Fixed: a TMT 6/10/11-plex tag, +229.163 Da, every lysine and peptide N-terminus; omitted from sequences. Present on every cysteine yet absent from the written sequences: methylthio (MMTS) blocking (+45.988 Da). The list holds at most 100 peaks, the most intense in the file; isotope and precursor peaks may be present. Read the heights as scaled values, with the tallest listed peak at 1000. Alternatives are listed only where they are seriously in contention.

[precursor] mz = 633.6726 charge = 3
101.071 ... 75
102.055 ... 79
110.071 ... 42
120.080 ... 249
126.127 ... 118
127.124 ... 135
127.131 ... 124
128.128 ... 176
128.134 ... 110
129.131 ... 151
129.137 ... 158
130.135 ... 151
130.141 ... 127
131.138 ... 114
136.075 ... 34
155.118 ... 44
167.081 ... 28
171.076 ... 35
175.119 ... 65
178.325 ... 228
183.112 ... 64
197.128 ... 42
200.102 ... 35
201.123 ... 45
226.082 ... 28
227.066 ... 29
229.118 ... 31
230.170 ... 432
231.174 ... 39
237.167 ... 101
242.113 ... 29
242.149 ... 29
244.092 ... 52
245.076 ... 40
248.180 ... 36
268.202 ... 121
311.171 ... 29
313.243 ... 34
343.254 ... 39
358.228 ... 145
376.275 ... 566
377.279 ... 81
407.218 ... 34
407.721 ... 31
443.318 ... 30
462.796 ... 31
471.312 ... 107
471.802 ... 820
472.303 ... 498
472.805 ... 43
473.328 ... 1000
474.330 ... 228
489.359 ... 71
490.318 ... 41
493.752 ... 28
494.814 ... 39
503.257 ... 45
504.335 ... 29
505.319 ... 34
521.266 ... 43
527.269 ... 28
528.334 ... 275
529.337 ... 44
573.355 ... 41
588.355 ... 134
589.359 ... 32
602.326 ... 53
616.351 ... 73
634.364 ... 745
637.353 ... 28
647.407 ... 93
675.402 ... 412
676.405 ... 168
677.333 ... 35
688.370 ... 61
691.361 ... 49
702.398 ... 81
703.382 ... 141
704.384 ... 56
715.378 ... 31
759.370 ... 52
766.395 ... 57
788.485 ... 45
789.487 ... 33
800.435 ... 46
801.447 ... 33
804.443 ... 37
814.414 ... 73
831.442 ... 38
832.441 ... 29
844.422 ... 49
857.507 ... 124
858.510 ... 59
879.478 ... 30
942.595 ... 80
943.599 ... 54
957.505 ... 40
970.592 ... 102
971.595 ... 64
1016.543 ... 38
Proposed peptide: QIGFLS(ph)LQDDPK (99%)
Modified residues: phosphorylation on S6
Explained intensity: 59%
Bonds covered: 10 of 11
Protein match: Nebulin (Neb, A0A571BF58)
Location: 1582-1593
Species: Mus musculus
Precursor neutral mass: 1897.996 Da
Residues whose order the peaks leave open: S6-L7
Annotated peaks: 376.275 (y1) | 473.328 (y2) | 237.167 (y2++) | 588.355 (y3) | 703.382 (y4) | 831.442 (y5) | 358.228 (b1) | 471.312 (b2) | 528.334 (b3) | 675.402 (b4) | 788.485 (b5) | 814.414 (y5-NH3) | 407.218 (y5-H2O++) | 637.353 (y9-H3PO4++) | 677.333 (y9-H2O++) | 857.507 (b6-H3PO4) | 970.592 (b7-H3PO4) | 443.318 (a2) | 647.407 (a4) | 242.149 (int(LQ)) | 244.092 (int(QD)) | 101.071 (Q immonium) | 120.080 (F immonium) | 230.170 (whole tag) | 126.127 (reporter) | 127.124 (reporter) | 127.131 (reporter) | 128.128 (reporter) | 128.134 (reporter) | 129.131 (reporter) | 129.137 (reporter) | 130.135 (reporter) | 130.141 (reporter) | 131.138 (reporter) | 231.174 (whole tag M+1) | 377.279 (y1 M+1) | 407.721 (y5-H2O++ M+1) | 474.330 (y2 M+1) | 529.337 (b3 M+1) | 589.359 (y3 M+1) | 676.405 (b4 M+1) | 704.384 (y4 M+1) | 789.487 (b5 M+1) | 832.441 (y5 M+1) | 858.510 (b6-H3PO4 M+1) | 971.595 (b7-H3PO4 M+1)

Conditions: The sample material stems from Mus musculus. Experimental condition: strain: C57BL/6J; material: quadriceps muscle; extract: TiO2 phosphopeptide enrichment (acetyl-lysine flow-through); sex: female; mixed groups: young, aged, aged + Corylin, pooled reference. Digestion was done with trypsin. Acquired on Orbitrap Fusion Lumos.